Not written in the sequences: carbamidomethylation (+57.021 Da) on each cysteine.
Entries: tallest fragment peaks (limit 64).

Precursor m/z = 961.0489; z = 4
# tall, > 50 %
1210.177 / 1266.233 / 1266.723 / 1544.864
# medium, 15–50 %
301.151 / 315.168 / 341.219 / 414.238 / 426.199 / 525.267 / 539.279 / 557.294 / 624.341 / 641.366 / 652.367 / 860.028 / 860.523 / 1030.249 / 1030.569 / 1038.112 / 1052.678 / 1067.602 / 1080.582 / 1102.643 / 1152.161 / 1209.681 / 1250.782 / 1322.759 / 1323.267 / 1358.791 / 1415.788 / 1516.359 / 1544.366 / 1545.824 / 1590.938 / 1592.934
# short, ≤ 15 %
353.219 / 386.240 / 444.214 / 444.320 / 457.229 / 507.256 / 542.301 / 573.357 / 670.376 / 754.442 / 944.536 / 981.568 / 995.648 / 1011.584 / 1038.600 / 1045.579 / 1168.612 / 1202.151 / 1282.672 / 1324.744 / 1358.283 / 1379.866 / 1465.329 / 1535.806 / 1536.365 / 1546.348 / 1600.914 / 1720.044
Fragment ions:
* 444.320 = y4
* 573.357 = y5
* 995.648 = y9
* 1052.678 = y10
* 1250.782 = y12
* 1590.938 = y15
* 860.028 = y16(2+)
* 981.568 = y18(2+)
* 1038.112 = y19(2+)
* 1102.643 = y20(2+)
* 1152.161 = y21(2+)
* 1209.681 = y22(2+)
* 1266.233 = y23(2+)
* 1322.759 = y24(2+)
* 1358.283 = y25(2+)
* 1415.788 = y26(2+)
* 1465.329 = y27(2+)
* 1544.366 = y29(2+)
* 1600.914 = y30(2+)
* 1067.602 = y30(3+)
* 341.219 = b3
* 542.301 = b5
* 641.366 = b6
* 754.442 = b7
* 1011.584 = b10
* 525.267 = b5-17
* 624.341 = b6-17
* 301.151 = internal-SNV
* 315.168 = internal-LSN
* 414.238 = internal-LSNV
* 457.229 = internal-LDVE
* 860.523 = y16(2+) iso1
* 1210.177 = y22(2+) iso1
* 1323.267 = y24(2+) iso1
* 1358.791 = y25(2+) iso1
* 1544.864 = y29(2+) iso1
Best hit: VQLSNVLGTVDAILDVEIQDKPDKPTGPIVIEALLK (99%)
Formula: C173H294N42O55; Mass error: +4.3 ppm; Intensity explained: 61%; Bonds covered: 21 of 35; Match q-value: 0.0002

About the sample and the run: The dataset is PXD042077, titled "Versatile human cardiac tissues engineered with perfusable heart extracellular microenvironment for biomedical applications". The origin of the sample is Sus scrofa domesticus. Experimental condition: material: decellularized heart extracellular matrix hydrogel. The peptides come from proteins digested with trypsin. The spectra come from Q Exactive HF, and fragmentation was by HCD.